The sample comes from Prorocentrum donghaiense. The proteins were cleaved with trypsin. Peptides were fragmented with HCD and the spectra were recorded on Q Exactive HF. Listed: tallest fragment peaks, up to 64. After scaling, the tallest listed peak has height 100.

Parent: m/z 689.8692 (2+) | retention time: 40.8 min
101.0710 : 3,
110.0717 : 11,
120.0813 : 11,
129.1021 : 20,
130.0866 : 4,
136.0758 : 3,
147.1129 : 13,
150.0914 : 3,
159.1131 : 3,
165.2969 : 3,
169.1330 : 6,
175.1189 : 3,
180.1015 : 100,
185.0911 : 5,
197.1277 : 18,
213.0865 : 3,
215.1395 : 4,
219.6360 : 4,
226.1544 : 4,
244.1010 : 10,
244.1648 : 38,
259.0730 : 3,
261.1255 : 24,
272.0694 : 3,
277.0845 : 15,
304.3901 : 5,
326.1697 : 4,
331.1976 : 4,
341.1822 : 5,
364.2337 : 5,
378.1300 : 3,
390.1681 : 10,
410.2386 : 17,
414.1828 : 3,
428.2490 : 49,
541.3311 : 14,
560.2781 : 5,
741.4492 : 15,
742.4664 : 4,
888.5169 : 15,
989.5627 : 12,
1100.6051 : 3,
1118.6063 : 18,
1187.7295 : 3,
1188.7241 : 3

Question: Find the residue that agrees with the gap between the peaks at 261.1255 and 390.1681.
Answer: The spacing comes out at 129.0426. That corresponds to glutamate (E), residue mass 129.0426.

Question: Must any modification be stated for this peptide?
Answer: Yes. To be listed: oxidation on M2.

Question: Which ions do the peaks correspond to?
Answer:
y1 +K: 147.1129
y2 +P: 244.1648
y3 +S: 331.1976
y4 +P: 428.2490
y5 +I: 541.3311
y7 +SI: 741.4492
y8 +F: 888.5169
y9 +T: 989.5627
y10 +E: 1118.6063
b2 +IM(+15.99): 261.1255
b3 +E: 390.1681
y1-H2O: 129.1021
y1-NH3: 130.0866
y2-H2O: 226.1544
y4-H2O: 410.2386
y10-H2O: 1100.6051
b2-CH4SO: 197.1277
b3-CH4SO: 326.1697
internal PS: 185.0911
internal M(+15.99)E-H2O: 259.0730
internal M(+15.99)E: 277.0845
internal M(+15.99)ET: 378.1300
Imm-F: 120.0813

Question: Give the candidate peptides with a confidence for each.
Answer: IM(+15.99)ETFSIIPSPK - 0.99

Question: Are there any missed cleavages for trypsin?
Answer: Zero.

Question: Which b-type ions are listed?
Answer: b2 and b3.

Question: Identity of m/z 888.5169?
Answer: That's y8 at m/z 888.5169, in other words the last 8 residues (FSIIPSPK), charge 1+.

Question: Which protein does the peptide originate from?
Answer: Tubulin beta chain (PCOR1329_LOCUS76190, A0ABN9XJW1, Prorocentrum cordatum), residues 97 to 108; number of other genes with the same peptide: 17.